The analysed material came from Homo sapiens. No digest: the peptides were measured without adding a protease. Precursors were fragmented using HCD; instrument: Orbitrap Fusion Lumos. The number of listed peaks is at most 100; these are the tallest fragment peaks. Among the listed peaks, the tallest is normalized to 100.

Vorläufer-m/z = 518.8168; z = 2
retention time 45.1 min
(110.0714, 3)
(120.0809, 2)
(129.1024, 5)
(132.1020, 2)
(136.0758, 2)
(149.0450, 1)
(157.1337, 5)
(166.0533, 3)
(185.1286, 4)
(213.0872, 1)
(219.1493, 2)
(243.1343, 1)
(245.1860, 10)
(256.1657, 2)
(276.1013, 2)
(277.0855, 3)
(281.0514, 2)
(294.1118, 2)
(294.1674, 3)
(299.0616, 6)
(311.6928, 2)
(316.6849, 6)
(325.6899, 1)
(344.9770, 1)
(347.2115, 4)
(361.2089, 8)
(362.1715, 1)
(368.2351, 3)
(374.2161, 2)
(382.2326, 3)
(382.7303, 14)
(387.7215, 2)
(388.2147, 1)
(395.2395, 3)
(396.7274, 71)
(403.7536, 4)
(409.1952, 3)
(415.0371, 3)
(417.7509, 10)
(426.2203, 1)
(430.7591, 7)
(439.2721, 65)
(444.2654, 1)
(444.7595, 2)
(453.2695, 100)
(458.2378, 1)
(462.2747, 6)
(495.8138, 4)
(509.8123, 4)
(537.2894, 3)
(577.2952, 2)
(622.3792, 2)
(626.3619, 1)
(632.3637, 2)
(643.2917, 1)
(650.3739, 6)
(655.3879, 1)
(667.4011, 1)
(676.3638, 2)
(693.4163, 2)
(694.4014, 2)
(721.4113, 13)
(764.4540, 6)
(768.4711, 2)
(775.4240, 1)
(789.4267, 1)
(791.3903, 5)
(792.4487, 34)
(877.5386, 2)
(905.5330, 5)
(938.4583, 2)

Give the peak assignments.
- y1 +L, 132.1020
- y2 +I, 245.1860
- b2 +HR, 294.1674
- b3 +D, 409.1952
- b4 +K, 537.2894
- b5 +L, 650.3739
- b5 2+, 325.6899
- b6 +A, 721.4113
- b6 2+, 361.2089
- b7 +A, 792.4487
- b7 2+, 396.7274
- b8 +I, 905.5330
- b8 2+, 453.2695
- b5-H2O, 632.3637
- b5-H2O 2+, 316.6849
- b7-NH3, 775.4240
- b7-H2O 2+, 387.7215
- b7-NH3 2+, 388.2147
- b8-H2O 2+, 444.2654
- b8-NH3 2+, 444.7595
- a5, 622.3792
- a6, 693.4163
- a7, 764.4540
- a8, 877.5386
- prec-H2O 2+, 509.8123
- int(LA-CO), 157.1337
- int(LA), 185.1286
- int(LAA), 256.1657
- immonium H, 110.0714

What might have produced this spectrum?
HRDKLAAIL
Match probability: 99%

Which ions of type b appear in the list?
b2, b3, b4, b5, b6, b7 and b8.

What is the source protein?
Stabilin-1 (STAB1, Q9NY15), residues 1787 to 1795.